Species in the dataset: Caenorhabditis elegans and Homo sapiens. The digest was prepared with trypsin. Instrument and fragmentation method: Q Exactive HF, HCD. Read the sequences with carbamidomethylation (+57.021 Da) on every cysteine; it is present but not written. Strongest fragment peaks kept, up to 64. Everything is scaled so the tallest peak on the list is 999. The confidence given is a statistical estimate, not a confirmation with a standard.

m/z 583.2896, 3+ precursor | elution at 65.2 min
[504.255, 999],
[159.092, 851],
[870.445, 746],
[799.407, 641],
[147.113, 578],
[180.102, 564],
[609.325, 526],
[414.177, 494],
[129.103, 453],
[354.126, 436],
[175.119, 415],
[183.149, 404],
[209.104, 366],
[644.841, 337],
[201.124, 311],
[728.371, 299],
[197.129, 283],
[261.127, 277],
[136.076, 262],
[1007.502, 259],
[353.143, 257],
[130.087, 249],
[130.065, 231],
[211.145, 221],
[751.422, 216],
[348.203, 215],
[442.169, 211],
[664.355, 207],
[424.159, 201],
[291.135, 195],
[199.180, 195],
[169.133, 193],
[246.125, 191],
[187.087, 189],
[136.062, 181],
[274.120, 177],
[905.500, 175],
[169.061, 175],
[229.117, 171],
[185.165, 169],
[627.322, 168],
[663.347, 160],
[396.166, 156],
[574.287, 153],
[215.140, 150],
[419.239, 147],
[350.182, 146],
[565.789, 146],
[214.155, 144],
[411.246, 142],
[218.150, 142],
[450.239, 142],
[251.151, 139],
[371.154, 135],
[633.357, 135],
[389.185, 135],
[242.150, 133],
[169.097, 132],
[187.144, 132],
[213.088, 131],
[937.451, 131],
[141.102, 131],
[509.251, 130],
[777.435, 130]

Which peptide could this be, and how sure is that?
EGSWAPLHAATSEHVR
Match confidence: 99%

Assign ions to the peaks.
175.12 (y1 +R), 411.25 (y3 +HV), 627.32 (y5 +SE), 728.37 (y6 +T), 799.41 (y7 +A), 870.45 (y8 +A), 1007.50 (y9 +H), 504.26 (y9²⁺), 609.33 (y11²⁺ +PL), 644.84 (y12²⁺ +A), 169.06 (b2-H2O), 442.17 (b4-H2O), 348.20 (int. PLH), 419.24 (int. APLH), 159.09 (immonium W)